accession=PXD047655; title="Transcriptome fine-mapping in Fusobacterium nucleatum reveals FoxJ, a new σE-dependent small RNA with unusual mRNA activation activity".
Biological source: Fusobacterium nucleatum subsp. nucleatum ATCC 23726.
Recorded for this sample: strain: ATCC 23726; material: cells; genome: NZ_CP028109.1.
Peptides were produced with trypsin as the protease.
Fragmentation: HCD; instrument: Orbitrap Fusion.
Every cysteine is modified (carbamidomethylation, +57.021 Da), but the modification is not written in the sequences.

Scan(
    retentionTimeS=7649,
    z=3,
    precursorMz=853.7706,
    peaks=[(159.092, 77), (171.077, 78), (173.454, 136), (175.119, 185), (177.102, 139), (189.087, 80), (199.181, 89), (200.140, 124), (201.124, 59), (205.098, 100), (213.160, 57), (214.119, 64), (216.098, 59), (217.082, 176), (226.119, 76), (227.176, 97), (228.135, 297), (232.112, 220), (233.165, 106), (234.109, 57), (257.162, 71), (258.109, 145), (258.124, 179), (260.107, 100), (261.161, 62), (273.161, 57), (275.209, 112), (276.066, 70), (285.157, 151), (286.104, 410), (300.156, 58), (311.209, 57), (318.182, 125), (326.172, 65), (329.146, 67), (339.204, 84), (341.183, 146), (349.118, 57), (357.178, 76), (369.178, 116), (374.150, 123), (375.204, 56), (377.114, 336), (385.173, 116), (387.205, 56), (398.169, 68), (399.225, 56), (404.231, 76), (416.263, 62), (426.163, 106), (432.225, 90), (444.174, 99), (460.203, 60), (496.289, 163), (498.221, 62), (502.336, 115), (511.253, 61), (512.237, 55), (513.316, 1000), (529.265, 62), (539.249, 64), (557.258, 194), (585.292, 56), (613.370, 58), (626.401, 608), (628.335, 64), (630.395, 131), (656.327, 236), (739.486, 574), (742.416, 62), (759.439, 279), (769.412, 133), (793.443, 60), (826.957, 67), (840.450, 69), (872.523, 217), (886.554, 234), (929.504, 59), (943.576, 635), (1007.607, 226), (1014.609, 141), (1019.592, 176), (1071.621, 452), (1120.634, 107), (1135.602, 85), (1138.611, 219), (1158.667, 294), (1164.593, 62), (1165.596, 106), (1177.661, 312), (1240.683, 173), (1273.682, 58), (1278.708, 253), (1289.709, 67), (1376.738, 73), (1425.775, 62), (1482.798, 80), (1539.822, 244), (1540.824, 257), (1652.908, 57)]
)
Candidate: TDCVNLGFLGGFTGTFIEQNLKK
Match confidence: high, 99%
PTMs: only the fixed ones; Formula: C115H179N29O35S; Theoretical neutral mass: 2558.2839 Da; Mass error: +2.4 ppm; Share of listed intensity explained: 28%; Protein match: 1-phosphofructokinase (pfkB, D5RB97); Protein positions: 56-78; Observed mass: 2558.290 Da; Residues the ladder does not order: T1-D2, V4-F8, N20-L21
Matched peaks: 189.087 -> a2, 217.082 -> b2, 228.135 -> internal LGG, 275.209 -> y2, 285.157 -> internal NLG, 318.182 -> internal LGF, 349.118 -> a3, 374.150 -> internal CVN, 375.204 -> internal GFLG, 377.114 -> b3, 432.225 -> internal NLGF, 502.336 -> y4, 613.370 -> y5-NH3, 630.395 -> y5, 742.416 -> y6-NH3, 759.439 -> y6, 826.957 -> y15++, 872.523 -> y7, 1019.592 -> y8, 1120.634 -> y9, 1177.661 -> y10, 1278.708 -> y11, 1425.775 -> y12, 1482.798 -> y13, 1539.822 -> y14, 1540.824 -> y14 isotope, 1652.908 -> y15